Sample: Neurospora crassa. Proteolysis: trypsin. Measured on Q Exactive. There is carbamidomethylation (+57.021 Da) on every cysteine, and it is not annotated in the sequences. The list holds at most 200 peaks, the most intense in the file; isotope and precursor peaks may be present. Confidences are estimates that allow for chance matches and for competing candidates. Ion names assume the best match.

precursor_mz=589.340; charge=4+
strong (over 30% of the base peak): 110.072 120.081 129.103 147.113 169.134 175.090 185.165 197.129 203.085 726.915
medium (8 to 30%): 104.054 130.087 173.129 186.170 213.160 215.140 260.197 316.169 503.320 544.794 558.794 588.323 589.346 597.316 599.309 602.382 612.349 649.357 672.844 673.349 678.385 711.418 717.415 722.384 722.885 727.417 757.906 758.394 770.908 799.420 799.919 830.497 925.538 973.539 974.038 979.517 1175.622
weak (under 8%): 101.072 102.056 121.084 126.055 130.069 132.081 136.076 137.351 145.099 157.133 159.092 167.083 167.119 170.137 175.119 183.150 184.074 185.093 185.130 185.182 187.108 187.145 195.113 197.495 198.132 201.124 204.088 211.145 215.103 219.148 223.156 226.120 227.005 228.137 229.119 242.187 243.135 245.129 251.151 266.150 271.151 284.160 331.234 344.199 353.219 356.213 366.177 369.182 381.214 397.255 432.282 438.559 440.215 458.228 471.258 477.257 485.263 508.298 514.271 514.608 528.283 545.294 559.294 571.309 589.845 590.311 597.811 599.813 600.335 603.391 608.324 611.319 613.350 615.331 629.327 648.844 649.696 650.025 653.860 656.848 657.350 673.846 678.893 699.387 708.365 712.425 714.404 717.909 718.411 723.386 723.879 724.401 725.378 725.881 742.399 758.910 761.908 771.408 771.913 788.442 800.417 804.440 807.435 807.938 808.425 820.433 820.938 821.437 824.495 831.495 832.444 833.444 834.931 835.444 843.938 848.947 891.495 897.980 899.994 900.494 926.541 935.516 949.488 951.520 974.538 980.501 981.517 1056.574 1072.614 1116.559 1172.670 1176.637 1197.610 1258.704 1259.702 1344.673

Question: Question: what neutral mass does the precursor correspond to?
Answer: Result 2353.331 Da; calc: (m/z − 1.00728) × 4.

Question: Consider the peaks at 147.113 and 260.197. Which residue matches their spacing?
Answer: The peaks are 113.084 apart, matching leucine or isoleucine (L/I) with residue mass 113.084.

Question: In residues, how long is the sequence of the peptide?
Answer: Residues: 21.

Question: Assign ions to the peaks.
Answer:
m/z 185.165: a2
m/z 110.072: Imm-H
m/z 120.081: Imm-F
m/z 147.113: y1
m/z 129.103: y1-H2O
m/z 130.087: y1-NH3
m/z 213.160: b2
m/z 260.197: y2
m/z 717.415: y7
m/z 974.038: y17 2+ iso1
m/z 612.349: b11-NH3 2+
m/z 602.382: y6
m/z 973.539: y17 2+
m/z 503.320: y5
m/z 830.497: y8
m/z 186.170: a2 iso1
m/z 649.357: y17 3+
m/z 331.234: y3
m/z 344.199: internal PVF
m/z 432.282: y4
m/z 899.994: y16 2+
m/z 900.494: y16 2+ iso1
m/z 600.335: y16 3+
m/z 242.187: y2-H2O
m/z 891.495: y16-NH3 2+
m/z 649.696: y17 3+ iso1
m/z 831.495: y8 iso1
m/z 366.177: internal HID
m/z 974.538: y17 2+ iso2
m/z 603.391: y6 iso1
m/z 121.084: Imm-F iso1

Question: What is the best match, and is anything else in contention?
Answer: LVPVFGINRPFFHIDVATALK 0.99

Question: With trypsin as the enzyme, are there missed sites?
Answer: Missed cleavages: none.

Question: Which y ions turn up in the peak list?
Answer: y1, y2, y3, y4, y5, y6, y7, y8, y16 and y17.

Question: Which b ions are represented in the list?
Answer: b2.